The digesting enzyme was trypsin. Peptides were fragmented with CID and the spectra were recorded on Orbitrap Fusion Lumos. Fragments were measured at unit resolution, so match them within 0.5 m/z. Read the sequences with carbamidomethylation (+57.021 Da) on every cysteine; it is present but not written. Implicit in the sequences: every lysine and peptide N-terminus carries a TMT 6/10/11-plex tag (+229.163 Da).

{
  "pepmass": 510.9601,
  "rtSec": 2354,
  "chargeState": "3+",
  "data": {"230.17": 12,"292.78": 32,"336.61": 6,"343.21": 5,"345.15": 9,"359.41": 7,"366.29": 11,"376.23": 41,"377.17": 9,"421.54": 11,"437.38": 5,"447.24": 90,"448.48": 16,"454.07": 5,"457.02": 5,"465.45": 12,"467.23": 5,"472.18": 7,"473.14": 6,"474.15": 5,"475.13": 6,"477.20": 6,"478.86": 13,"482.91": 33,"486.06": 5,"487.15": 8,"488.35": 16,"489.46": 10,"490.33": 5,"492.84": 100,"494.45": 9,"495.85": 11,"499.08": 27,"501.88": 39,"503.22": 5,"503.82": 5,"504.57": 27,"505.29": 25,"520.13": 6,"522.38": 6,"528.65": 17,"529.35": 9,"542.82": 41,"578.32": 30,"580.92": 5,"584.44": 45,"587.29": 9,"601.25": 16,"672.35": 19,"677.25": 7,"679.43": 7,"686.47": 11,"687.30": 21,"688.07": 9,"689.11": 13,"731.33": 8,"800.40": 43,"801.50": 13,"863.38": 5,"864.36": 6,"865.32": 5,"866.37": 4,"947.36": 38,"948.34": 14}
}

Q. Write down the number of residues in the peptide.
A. It contains 9 residues.

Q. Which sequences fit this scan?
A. EELAQFHAK
Reliability: near certain

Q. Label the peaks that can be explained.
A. 376.23 = y1; 447.24 = y2; 584.44 = y3; 292.78 = y3++; 731.33 = y4; 366.29 = y4++; 522.38 = y7++; 587.29 = y8++; 488.35 = b2; 601.25 = b3; 672.35 = b4; 336.61 = b4++; 800.40 = b5; 947.36 = b6; 542.82 = b7++; 465.45 = b6-H2O++ or y6++; 505.29 = p-H2O+++; 377.17 = y1 13C; 801.50 = b5 13C; 948.34 = b6 13C

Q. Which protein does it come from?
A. NADPH--cytochrome P450 reductase (POR, P04175), residues 577 to 585 (not unique: other genes encoding it, 4).

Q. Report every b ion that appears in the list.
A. b2, b3, b4, b5, b6 and b7.